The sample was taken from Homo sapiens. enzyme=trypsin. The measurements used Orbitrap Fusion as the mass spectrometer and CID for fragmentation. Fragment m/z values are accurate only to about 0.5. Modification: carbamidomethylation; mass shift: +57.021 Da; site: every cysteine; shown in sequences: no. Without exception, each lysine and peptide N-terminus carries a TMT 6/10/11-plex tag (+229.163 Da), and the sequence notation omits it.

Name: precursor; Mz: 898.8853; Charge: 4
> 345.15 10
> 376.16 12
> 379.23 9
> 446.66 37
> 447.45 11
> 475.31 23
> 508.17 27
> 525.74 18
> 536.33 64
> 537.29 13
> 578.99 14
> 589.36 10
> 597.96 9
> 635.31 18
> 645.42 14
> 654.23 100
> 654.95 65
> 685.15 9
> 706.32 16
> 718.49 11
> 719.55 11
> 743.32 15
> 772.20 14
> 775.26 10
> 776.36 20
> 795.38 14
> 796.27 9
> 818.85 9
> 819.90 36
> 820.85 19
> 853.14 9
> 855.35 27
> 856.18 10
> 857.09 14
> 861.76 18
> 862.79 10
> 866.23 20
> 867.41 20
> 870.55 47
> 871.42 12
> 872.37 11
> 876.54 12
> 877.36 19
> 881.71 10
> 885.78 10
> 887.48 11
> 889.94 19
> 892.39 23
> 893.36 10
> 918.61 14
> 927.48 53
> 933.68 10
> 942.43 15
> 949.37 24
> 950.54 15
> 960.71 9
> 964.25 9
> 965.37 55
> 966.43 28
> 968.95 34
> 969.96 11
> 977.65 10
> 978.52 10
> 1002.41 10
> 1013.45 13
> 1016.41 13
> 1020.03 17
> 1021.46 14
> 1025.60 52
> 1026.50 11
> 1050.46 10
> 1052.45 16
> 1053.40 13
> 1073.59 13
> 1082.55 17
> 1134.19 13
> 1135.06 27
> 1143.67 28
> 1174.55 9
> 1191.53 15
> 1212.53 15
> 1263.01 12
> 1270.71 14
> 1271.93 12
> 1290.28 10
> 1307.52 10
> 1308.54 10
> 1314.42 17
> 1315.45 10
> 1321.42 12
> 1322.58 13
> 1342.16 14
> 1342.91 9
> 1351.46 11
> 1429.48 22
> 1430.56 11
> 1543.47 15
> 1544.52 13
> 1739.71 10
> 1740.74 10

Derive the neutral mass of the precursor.
That works out to 3591.512 Da: (m/z − 1.00728) × 4.

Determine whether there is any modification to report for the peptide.
None.

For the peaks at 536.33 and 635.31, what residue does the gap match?
The difference is 98.98, which corresponds to valine (V), residue mass 99.07.

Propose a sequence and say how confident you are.
DYPTCVSCGCNPVGSASDEPCTGPCVCK
Chance of being right: 0.99

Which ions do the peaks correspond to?
y1 376.16 | y2 536.33 | y3 635.31 | y4 795.38 | y5 892.39 | y5^2+ 446.66 | y6 949.37 | y6^2+ 475.31 | y7 1050.46 | y7^2+ 525.74 | y9 1307.52 | y9^2+ 654.23 | y11^2+ 776.36 | y12^2+ 819.90 | y13^2+ 855.35 | y15^2+ 927.48 | y17^2+ 1025.60 | y18^2+ 1082.55 | y22^2+ 1314.42 | b1 345.15 | b2 508.17 | b4 706.32 | b5 866.23 | b6 965.37 | b7 1052.45 | b8 1212.53 | b10 1429.48 | b13 1739.71 | b13^2+ 870.55 | b15^2+ 942.43 | b17^2+ 1021.46 | b19^2+ 1143.67 | b22^2+ 1322.58 | b23^2+ 1351.46 | b16-H2O^2+ 968.95 | b14-H2O^2+ or y14-H2O^2+ 889.94 | b11 or y26^2+ 1543.47 | y2 iso1 537.29 | y5 iso1 893.36 | y6 iso1 950.54 | b6 iso1 966.43 | b7 iso1 1053.40 | b10 iso1 1430.56 | b13 iso1 1740.74